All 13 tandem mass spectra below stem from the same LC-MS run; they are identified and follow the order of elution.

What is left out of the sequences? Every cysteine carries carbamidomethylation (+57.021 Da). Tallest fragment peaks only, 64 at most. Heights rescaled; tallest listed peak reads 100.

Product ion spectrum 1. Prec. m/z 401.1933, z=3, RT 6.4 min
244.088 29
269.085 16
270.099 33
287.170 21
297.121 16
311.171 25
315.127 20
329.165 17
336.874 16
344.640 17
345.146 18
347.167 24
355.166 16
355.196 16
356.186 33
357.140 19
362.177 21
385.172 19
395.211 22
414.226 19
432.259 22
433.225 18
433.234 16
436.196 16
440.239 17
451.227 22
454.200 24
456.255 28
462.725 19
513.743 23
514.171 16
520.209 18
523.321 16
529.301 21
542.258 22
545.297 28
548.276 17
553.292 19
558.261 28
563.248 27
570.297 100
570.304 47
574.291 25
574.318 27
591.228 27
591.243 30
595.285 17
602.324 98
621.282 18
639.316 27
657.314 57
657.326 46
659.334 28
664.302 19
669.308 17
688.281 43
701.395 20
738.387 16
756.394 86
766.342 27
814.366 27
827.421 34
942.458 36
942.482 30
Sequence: MGADAVSHGATGK (99%)
Monoisotopic mass: 1200.5557 Da | Intensity explained: 27% | Bond coverage: 6 of 12 | Neutral mass: 1200.558 Da
Identified fragments:
y(5) 433.23
y(6) 570.30
y(7) 657.33
y(7)++ 329.17
y(8) 756.39
y(9) 827.42
y(9)++ 414.23
y(10) 942.46
b(8)++ 385.17
y(3)-H2O 287.17
y(7)-H2O 639.32
y(8)-H2O 738.39
y(10)-H2O++ 462.73
int GADA 315.13

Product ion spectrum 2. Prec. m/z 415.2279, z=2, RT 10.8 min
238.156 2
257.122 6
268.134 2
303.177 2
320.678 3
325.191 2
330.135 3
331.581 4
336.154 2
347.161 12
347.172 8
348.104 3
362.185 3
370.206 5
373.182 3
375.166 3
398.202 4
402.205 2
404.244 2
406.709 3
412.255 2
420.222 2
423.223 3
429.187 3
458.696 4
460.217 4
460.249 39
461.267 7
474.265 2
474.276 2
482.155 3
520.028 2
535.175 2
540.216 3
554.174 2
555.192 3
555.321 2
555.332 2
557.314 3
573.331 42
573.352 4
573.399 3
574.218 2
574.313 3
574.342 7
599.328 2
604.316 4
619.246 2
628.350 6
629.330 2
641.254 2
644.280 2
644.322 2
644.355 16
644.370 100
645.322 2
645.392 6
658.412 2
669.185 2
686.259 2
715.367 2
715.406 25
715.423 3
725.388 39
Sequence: NAAIDAVR (95%)
Monoisotopic mass: 828.4454 Da | Intensity explained: 50% | Bond coverage: 4 of 7 | Neutral mass: 828.441 Da
Identified fragments:
y(4) 460.25
y(5) 573.33
y(6) 644.37
y(7) 715.41
b(3) 257.12
b(4) 370.21
y(5)-H2O 555.32
parent-NH3++ 406.71

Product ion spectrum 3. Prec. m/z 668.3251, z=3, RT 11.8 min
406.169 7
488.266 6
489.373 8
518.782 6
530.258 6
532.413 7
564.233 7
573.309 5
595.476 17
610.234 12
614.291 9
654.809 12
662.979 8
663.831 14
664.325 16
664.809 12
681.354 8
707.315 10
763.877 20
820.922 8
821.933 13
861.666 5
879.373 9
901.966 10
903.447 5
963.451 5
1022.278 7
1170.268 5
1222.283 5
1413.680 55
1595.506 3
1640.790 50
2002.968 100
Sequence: AGAYNLSSDSRPPNANGVGR (90%)
Monoisotopic mass: 2001.9617 Da | Intensity explained: 59% | Bond coverage: 6 of 19 | Neutral mass: 2001.953 Da
Identified fragments:
y(6) 573.31
y(13)++ 663.83
y(14) 1413.68
y(15)++ 763.88
y(16) 1640.79
y(16)++ 820.92
b(9) 879.37
b(14)-NH3++ 707.32
parent 2002.97
int GAYN 406.17

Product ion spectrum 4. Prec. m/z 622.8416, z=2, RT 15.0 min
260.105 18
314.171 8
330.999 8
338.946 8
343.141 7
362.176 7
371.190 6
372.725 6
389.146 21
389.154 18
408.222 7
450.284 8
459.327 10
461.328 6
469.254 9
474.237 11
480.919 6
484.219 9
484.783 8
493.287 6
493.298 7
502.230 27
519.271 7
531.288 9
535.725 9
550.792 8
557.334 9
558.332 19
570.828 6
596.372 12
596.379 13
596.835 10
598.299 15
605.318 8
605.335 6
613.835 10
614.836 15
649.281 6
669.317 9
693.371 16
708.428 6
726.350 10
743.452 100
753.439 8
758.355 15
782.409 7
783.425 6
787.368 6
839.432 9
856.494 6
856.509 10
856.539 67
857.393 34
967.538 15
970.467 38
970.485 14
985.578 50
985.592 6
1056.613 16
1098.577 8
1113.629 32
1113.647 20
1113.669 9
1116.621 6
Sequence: MGAEIFHALKK (99%)
Monoisotopic mass: 1243.6747 Da | Intensity explained: 51% | Bond coverage: 10 of 10 | Neutral mass: 1243.669 Da
Identified fragments:
y(4) 459.33
y(5) 596.38
y(6) 743.45
y(7) 856.54
y(8) 985.58
y(8)++ 493.30
y(9) 1056.61
y(10) 1113.65
b(3) 260.11
b(4) 389.15
b(5) 502.23
b(8) 857.39
b(9) 970.49
b(10) 1098.58
y(8)-NH3++ 484.78
b(5)-H2O 484.22
a(5) 474.24
parent-H2O++ 613.84
int AEI 314.17
int GAEI 371.19
int IFHA 469.25

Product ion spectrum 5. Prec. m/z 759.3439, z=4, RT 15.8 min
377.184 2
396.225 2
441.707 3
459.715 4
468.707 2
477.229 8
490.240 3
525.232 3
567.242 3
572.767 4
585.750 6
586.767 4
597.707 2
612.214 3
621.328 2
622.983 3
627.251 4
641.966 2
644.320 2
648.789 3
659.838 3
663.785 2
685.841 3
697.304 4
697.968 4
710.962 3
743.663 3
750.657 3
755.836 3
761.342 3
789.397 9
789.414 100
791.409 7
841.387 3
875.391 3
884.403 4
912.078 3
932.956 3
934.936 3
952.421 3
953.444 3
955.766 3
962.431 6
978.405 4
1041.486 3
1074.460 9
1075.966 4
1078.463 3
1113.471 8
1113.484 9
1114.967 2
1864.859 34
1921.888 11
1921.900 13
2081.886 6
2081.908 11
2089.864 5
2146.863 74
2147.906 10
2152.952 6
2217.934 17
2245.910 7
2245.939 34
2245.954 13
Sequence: GDQGRPAAEACGPGCGHAPGADGVPALEMTK (90%)
Monoisotopic mass: 3033.3491 Da | Intensity explained: 65% | Bond coverage: 11 of 30 | Neutral mass: 3033.346 Da
Identified fragments:
y(5) 621.33
y(7) 789.41
y(18)++ 884.40
y(19) 1864.86
y(20) 1921.89
y(21) 2081.91
y(22) 2152.95
y(23)+++ 761.34
y(28)+++ 912.08
b(8)++ 377.18
b(9)++ 441.71
b(10) 953.44
b(10)++ 477.23
b(11) 1113.47
b(12)++ 585.75
b(22) 2089.86
b(23) 2146.86
b(24) 2245.94
y(4)-H2O 490.24
y(18)-H2O++ 875.39
b(10)-NH3++ 468.71
b(24)-NH3++ 1114.97
a(24) 2217.93

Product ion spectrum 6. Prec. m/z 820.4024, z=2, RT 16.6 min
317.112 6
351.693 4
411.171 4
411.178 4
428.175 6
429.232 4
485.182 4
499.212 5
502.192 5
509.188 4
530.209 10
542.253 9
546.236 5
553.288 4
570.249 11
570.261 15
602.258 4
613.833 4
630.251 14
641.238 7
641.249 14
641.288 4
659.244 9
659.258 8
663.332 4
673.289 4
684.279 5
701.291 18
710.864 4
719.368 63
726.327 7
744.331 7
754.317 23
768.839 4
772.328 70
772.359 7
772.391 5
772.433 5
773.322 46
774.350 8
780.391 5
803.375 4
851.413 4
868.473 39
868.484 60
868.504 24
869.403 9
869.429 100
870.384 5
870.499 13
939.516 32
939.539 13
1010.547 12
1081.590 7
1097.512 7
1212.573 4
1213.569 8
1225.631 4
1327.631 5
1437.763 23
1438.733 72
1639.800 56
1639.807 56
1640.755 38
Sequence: MAPDSGAAAPPVIDTAR (90%)
Monoisotopic mass: 1638.8036 Da | Intensity explained: 38% | Bond coverage: 7 of 16 | Neutral mass: 1638.790 Da
Identified fragments:
y(8) 868.48
y(9) 939.52
y(10) 1010.55
y(11) 1081.59
y(13) 1225.63
y(15)++ 719.37
b(5) 502.19
b(7) 630.25
b(8) 701.29
b(9) 772.33
y(15)-NH3++ 710.86
b(9)-H2O 754.32
a(7) 602.26
a(8) 673.29
a(9) 744.33
parent 1639.80
int PDSGA 428.18
int VIDT 429.23
int PDSGAA 499.21

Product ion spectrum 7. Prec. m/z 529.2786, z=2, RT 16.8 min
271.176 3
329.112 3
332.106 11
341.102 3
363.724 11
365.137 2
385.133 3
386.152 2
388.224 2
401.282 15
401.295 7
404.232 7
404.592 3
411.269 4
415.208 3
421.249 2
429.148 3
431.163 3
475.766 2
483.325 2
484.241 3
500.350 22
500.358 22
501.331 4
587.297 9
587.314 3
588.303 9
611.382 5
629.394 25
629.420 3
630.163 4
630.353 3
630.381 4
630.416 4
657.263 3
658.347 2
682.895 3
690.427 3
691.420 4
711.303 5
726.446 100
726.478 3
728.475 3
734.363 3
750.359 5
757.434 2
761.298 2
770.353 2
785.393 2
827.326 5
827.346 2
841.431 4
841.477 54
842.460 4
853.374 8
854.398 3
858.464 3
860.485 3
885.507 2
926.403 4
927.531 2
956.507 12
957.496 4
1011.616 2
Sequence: TDDPEVLIR (99%)
Monoisotopic mass: 1056.5451 Da | Intensity explained: 58% | Bond coverage: 7 of 8 | Neutral mass: 1056.543 Da
Identified fragments:
y(3) 401.28
y(4) 500.36
y(5) 629.39
y(6) 726.45
y(6)++ 363.72
y(7) 841.48
y(7)++ 421.25
y(8) 956.51
b(3) 332.11
b(6) 657.26
b(7) 770.35
y(2)-NH3 271.18
y(4)-NH3 483.33
y(5)-H2O 611.38

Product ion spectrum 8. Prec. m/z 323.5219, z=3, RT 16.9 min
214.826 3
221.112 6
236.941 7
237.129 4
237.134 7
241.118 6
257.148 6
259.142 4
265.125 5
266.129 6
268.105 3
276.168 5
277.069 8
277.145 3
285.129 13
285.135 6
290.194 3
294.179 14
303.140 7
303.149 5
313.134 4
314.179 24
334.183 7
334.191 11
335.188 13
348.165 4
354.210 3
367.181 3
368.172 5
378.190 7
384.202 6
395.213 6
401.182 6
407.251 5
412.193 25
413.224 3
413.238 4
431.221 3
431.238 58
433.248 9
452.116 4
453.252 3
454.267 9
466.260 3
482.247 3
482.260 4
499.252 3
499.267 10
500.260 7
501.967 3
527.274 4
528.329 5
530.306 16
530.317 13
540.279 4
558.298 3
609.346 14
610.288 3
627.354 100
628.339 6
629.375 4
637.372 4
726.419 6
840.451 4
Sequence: IEVPVHFK (99%)
Monoisotopic mass: 967.5491 Da | Intensity explained: 45% | Bond coverage: 5 of 7 | Neutral mass: 967.544 Da
Identified fragments:
y(2) 294.18
y(3) 431.24
y(4) 530.31
y(5) 627.35
y(5)++ 314.18
y(6) 726.42
y(2)-H2O 276.17
y(3)-H2O 413.22
y(4)-NH3++ 257.15
int PVH 334.18
int VHF 384.20
int VPVH 433.25

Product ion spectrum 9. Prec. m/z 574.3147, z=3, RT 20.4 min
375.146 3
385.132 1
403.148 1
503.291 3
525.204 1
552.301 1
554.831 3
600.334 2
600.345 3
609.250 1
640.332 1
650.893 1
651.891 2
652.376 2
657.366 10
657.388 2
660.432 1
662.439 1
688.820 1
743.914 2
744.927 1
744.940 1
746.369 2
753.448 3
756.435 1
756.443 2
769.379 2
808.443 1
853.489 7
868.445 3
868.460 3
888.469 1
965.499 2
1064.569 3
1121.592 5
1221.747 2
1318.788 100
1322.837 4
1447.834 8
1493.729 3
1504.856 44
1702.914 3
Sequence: DTGEPIRVPVGPGTLGR (99%)
Monoisotopic mass: 1719.9268 Da | Intensity explained: 83% | Bond coverage: 11 of 16 | Neutral mass: 1719.922 Da
Identified fragments:
y(5) 503.29
y(6) 600.35
y(7) 657.37
y(8) 756.44
y(9) 853.49
y(11)++ 554.83
y(12) 1221.75
y(13) 1318.79
y(14) 1447.83
y(15) 1504.86
b(4) 403.15
b(7) 769.38
b(8) 868.45
b(9) 965.50
b(10) 1064.57
b(11) 1121.59
y(7)-NH3 640.33
y(13)-H2O++ 650.89
b(4)-H2O 385.13
b(11)-H2O++ 552.30

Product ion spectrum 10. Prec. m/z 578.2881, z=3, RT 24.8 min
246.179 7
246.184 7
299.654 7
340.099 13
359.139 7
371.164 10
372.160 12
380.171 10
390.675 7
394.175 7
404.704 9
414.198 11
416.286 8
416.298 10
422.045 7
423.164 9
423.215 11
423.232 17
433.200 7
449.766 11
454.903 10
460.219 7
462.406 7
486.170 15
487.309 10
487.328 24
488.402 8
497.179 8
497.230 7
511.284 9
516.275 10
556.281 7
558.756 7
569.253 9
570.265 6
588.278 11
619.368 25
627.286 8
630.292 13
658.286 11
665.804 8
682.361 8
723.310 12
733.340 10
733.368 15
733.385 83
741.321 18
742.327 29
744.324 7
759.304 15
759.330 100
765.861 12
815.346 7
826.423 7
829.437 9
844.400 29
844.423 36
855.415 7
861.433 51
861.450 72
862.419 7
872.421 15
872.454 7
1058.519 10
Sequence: DGKPMETIQDMAGLVK (90%)
Monoisotopic mass: 1731.8535 Da | Intensity explained: 42% | Bond coverage: 7 of 15 | Neutral mass: 1731.842 Da
Identified fragments:
y(2) 246.18
y(4) 416.29
y(5) 487.33
y(7) 733.39
y(8) 861.45
b(6) 658.29
b(7) 759.33
b(7)++ 380.17
b(8) 872.42
y(8)-NH3 844.42
b(7)-H2O 741.32
b(7)-H2O++ 371.16
a(6) 630.29

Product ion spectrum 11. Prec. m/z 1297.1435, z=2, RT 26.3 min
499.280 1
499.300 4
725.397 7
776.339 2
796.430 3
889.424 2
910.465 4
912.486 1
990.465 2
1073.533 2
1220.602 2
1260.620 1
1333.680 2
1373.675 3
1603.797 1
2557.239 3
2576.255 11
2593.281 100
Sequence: TTTQSAGEITGNVLFYNAPEPLNR (90%)
Monoisotopic mass: 2592.2820 Da | Intensity explained: 89% | Bond coverage: 10 of 23 | Neutral mass: 2592.272 Da
Identified fragments:
y(4) 499.30
y(6) 725.40
y(7) 796.43
y(8) 910.47
y(9) 1073.53
y(10) 1220.60
y(11) 1333.68
y(14) 1603.80
b(8) 776.34
b(9) 889.42
b(10) 990.47
b(13) 1260.62
b(14) 1373.68
parent 2593.28

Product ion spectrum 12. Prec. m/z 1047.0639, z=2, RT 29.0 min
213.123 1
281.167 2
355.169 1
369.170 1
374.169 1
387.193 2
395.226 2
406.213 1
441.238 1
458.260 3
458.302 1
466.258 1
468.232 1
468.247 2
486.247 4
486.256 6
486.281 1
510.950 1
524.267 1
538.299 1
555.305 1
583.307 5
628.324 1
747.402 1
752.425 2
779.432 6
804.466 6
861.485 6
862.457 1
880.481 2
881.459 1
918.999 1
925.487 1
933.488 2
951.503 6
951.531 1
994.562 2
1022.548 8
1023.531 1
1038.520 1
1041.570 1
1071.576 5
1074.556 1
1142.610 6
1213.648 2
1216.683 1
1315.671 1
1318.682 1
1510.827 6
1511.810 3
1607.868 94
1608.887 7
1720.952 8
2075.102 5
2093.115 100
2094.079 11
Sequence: TGVDLPPVTAAPSSDLNGLLR (90%)
Monoisotopic mass: 2092.1164 Da | Intensity explained: 77% | Bond coverage: 8 of 20 | Neutral mass: 2092.113 Da
Identified fragments:
y(4) 458.30
y(10) 1071.58
y(11) 1142.61
y(12) 1213.65
y(15) 1510.83
y(16) 1607.87
y(17) 1720.95
b(5) 486.26
b(6) 583.31
b(8) 779.43
b(9) 880.48
b(10) 951.50
b(11) 1022.55
y(15)-NH3++ 747.40
b(5)-H2O 468.25
b(9)-H2O 862.46
b(10)-H2O 933.49
a(5) 458.26
parent 2093.12
int PPVT 395.23

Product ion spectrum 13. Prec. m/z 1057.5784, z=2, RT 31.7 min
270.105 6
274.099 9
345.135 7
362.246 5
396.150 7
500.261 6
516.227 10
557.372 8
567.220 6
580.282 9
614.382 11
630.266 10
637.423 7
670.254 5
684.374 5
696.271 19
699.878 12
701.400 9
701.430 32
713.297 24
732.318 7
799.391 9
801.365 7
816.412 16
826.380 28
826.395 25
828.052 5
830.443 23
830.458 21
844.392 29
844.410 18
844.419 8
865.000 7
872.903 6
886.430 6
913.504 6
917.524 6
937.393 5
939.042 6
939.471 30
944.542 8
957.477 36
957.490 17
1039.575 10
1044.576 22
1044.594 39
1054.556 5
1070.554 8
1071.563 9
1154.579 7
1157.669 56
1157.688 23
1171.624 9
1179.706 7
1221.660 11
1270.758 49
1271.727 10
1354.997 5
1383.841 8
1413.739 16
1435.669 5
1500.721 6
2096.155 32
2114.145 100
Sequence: SADLENTLILTLESGPVTIK (99%)
Monoisotopic mass: 2113.1518 Da | Intensity explained: 55% | Bond coverage: 12 of 19 | Neutral mass: 2113.142 Da
Identified fragments:
y(5) 557.37
y(6) 614.38
y(7) 701.43
y(8) 830.46
y(10) 1044.59
y(11) 1157.67
y(12) 1270.76
y(13) 1383.84
b(3) 274.10
b(5) 516.23
b(6) 630.27
b(8) 844.41
b(9) 957.49
b(10) 1070.55
b(11) 1171.62
b(13) 1413.74
b(7)-H2O 713.30
b(8)-H2O 826.40
b(9)-H2O 939.47
b(11)-NH3 1154.58
a(8) 816.41
parent 2114.15
b(10) isotope 1071.56

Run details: Sample from Caulobacter vibrioides. The sample: material: whole cells (total protein fraction). Digestion was done with trypsin. Mass spectrometer: timsTOF Pro.